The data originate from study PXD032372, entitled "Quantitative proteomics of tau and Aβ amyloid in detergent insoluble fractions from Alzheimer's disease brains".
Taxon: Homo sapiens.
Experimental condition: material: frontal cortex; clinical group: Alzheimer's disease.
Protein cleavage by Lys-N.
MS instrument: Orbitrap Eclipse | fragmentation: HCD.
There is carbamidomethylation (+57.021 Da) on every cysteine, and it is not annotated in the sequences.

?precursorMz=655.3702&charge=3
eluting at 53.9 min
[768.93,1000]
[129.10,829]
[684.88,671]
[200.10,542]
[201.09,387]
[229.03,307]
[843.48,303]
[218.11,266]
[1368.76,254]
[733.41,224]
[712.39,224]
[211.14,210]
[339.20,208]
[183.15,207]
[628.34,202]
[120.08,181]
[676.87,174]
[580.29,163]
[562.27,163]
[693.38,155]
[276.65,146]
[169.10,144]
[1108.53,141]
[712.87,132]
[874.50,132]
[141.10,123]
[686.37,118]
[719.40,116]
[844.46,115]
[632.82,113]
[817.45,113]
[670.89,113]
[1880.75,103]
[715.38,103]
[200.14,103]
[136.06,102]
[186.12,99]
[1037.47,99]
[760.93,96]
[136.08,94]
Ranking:
1) KANAGKPKDPTFIPAPIQA: highly likely
Chemical formula: C90H146N24O25 | Theoretical neutral mass: 1963.0891 Da | Matched intensity: 45% | Backbone bonds with an ion: 6 of 18 | From protein: Angiotensinogen (AGT, P01019) | Protein positions: 47-65 | Measured neutral mass: 1963.089 Da
Assigned peaks: 218.11 (y2 +QA) | 200.14 (b2 +KA) | 628.34 (b12^2) | 1368.76 (b13 +I) | 684.88 (b13^2) | 733.41 (b14^2 +P) | 768.93 (b15^2 +A) | 200.10 (y2-H2O) | 201.09 (y2-NH3) | 339.20 (int. PIQ) | 120.08 (imm. F)